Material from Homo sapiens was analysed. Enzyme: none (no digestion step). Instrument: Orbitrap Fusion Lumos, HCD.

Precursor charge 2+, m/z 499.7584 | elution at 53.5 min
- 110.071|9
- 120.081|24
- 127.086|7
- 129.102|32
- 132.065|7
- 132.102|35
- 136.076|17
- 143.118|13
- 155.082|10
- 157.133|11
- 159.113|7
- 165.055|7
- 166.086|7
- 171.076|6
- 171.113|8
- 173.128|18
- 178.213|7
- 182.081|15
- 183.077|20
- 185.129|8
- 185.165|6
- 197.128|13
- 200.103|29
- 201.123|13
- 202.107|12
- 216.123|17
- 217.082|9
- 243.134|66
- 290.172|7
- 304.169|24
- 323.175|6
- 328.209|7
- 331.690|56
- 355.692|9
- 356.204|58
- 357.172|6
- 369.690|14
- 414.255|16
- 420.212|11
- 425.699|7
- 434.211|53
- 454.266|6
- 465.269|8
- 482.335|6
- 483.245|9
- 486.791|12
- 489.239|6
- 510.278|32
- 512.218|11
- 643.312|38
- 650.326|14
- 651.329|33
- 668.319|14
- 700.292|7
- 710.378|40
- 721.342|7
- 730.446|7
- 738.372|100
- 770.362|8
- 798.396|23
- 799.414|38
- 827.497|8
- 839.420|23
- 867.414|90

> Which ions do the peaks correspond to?
y1 +L at 132.102, y4 +PME at 489.239, y6 +PG at 643.312, y7 +R at 799.414, b2 +AQ at 200.103, b3 +R at 356.204, b5 +PG at 510.278, b6^2 +P at 304.169, b7 +M at 738.372, b7^2 at 369.690, b8 +E at 867.414, b8^2 at 434.211, y2-H2O at 243.134, b2-NH3 at 183.077, b7-NH3 at 721.342, b8-NH3^2 at 425.699, a3 at 328.209, a7 at 710.378, a8 at 839.420, internal-PG-CO at 127.086, internal-PG at 155.082, internal-PGPME at 512.218

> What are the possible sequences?
AQRPGPMEL, 99%

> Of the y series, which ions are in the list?
y1, y4, y6 and y7.

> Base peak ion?
The ion b7 accounts for m/z 738.372: the first 7 residues (AQRPGPM), charge 1+.

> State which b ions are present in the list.
b2, b3, b5, b6, b7 and b8.

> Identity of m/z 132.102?
m/z 132.102: y1, the last residue (L), charge 1+.